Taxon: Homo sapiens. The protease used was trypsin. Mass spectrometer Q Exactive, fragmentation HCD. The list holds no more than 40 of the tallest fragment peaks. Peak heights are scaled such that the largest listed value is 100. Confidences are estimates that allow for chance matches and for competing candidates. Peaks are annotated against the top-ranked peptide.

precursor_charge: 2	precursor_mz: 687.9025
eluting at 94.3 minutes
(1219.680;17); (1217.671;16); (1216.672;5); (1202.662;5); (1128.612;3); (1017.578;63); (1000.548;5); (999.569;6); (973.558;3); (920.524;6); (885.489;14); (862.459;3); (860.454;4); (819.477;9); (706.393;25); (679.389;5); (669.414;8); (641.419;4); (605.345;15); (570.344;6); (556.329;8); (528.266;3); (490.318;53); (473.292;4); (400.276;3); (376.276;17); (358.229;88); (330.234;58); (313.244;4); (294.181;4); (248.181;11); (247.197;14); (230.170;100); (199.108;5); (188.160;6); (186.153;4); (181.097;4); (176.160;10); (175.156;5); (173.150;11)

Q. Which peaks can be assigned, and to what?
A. 376.276 -> y1, 490.318 -> y2, 605.345 -> y3, 706.393 -> y4, 819.477 -> y5, 920.524 -> y6, 1017.578 -> y7, 358.229 -> b1, 556.329 -> b3, 669.414 -> b4, 885.489 -> b6, 473.292 -> y2-NH3, 999.569 -> y7-H2O, 1000.548 -> y7-NH3, 330.234 -> a1, 641.419 -> a4, 679.389 -> prec-NH3 2+, 181.097 -> int PT-H2O, 199.108 -> int PT, 528.266 -> int PTITD, 230.170 -> whole tag

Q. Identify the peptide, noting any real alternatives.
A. [TMT6plex]-QPTITDNK[TMT6plex] - 99%